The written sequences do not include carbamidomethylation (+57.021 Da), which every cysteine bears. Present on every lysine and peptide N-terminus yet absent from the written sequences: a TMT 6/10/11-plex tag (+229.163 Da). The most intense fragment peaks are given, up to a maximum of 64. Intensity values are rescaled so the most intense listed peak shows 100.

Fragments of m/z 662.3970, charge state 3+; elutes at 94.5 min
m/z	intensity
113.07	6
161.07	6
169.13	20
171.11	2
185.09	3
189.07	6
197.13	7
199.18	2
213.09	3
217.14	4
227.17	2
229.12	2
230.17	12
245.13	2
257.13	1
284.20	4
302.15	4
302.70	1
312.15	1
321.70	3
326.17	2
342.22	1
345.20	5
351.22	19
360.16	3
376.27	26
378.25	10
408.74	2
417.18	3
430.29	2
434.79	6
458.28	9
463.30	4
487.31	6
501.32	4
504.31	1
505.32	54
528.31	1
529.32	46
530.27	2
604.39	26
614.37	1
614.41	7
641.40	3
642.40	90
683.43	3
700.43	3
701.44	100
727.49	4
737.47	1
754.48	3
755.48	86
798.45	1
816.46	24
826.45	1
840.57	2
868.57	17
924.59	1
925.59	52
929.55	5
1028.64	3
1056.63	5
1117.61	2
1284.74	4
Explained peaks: 701.44 = y4 | 642.40 = b4 | 755.48 = b5 | 505.32 = y2 | 925.59 = b7 | 529.32 = b3 | 604.39 = y3 | 376.27 = y1 | 816.46 = y5 | 169.13 = int. PV-28 | 351.22 = y4(2+) | 868.57 = b6 | 230.17 = intact tag | 458.28 = b2 | 197.13 = int. PV | 614.41 = a4 | 189.07 = int. GM | 161.07 = int. GM-28 | 487.31 = y2-18 | 1056.63 = b8 | 345.20 = b1 | 929.55 = y6 | 727.49 = a5 | 1284.74 = b10 | 217.14 = int. ML-28 | 302.15 = int. LGM | 284.20 = int. LLG | 501.32 = a3 | 185.09 = int. DP-28 | 360.16 = int. MLD | 417.18 = int. GMLD | 213.09 = int. DP | 1028.64 = a8 | 683.43 = y4-18 | 430.29 = a2 | 229.12 = int. LD | 326.17 = int. LDP | 1117.61 = y8 | 227.17 = int. IL | 840.57 = a6 | 199.18 = int. IL-28 | 245.13 = int. ML | 408.74 = y5(2+) | 171.11 = int. LG | 312.15 = int. DPV | 342.22 = y4-18(2+) | 798.45 = y5-18 | 302.70 = y3(2+) | 737.47 = b5-18
Sequences that fit:
  DLAILLGMLDPVEK, probability 99%
Modified residues: only the fixed ones
Elemental formula: C85[13C]8H159N17[15N]2O25S
Theoretical neutral mass: 1984.1684 Da
Cleavages seen: 13 of 13
From protein: Peroxiredoxin-6 (Prdx6, O08709)
Residues: 109-122
Species: Mus musculus
Order not shown by the fragments: none

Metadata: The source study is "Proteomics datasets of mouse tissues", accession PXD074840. The sample was taken from Mus musculus. Sample conditions: strain: C57BL/6N; sex: male and female mixed in TMT set. The enzyme used for digestion was trypsin. Tandem mass spectra were obtained on Orbitrap Exploris 240 by means of HCD fragmentation.